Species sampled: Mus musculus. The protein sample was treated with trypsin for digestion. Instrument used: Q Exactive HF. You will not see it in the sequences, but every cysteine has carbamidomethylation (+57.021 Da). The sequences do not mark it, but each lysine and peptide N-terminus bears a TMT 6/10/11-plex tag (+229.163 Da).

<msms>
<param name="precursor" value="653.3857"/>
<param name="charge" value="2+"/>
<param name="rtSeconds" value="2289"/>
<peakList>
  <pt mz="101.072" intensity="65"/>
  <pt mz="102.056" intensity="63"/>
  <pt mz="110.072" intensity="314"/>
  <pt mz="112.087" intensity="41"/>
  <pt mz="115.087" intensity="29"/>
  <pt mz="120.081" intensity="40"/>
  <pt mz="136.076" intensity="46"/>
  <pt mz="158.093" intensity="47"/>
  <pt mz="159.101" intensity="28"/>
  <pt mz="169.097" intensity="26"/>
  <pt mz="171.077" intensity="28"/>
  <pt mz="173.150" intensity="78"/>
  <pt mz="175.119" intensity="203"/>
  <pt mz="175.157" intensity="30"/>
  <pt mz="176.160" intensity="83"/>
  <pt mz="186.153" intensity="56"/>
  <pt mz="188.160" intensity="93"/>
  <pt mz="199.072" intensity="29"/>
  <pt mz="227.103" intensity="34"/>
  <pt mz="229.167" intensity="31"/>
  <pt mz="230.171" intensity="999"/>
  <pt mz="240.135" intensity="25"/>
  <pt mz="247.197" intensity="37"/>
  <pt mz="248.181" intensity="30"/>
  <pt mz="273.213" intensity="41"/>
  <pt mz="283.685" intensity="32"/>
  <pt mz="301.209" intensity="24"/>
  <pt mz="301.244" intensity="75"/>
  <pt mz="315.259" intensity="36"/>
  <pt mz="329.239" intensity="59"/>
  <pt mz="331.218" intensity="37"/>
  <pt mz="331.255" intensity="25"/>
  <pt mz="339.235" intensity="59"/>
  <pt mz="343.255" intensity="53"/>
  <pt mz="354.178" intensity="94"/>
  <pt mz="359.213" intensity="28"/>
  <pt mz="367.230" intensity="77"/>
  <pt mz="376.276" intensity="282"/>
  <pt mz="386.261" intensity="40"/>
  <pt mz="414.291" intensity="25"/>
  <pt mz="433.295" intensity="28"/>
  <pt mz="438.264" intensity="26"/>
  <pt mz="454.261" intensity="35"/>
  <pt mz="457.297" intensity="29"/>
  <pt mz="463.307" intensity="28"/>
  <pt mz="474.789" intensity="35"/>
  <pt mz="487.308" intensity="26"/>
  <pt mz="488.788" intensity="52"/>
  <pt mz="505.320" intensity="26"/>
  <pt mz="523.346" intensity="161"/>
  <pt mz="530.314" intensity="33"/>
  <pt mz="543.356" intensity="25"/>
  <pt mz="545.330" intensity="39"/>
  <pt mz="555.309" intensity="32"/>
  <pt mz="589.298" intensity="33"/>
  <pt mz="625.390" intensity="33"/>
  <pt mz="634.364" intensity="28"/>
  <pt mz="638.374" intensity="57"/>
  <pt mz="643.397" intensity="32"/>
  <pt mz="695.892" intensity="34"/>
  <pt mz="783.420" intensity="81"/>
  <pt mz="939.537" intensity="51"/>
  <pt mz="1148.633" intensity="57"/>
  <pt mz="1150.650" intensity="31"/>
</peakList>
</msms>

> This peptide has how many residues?
7 residues.

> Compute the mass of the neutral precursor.
1304.757 Da, which is the difference m/z − 1.00728 multiplied by 2.

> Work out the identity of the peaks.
[(376.276, "y1+"), (523.346, "y2+"), (638.374, "y3+"), (939.537, "y6+"), (367.230, "b1+"), (454.261, "b2+"), (555.309, "b3+"), (783.420, "b5+"), (339.235, "a1+"), (110.072, "imm H"), (120.081, "imm F"), (230.171, "cleaved tag")]

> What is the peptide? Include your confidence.
HSTLDFK (prob. 99%)

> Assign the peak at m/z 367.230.
Peak m/z 367.230 -> b1+: the first residue (H), charge 1+.

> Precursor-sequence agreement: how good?
Against the calculated m/z of 653.3820, the error is +5.7 ppm.

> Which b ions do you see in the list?
b1, b2, b3 and b5.

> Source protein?
Spermine synthase (Sms, P97355), residues 6 to 12.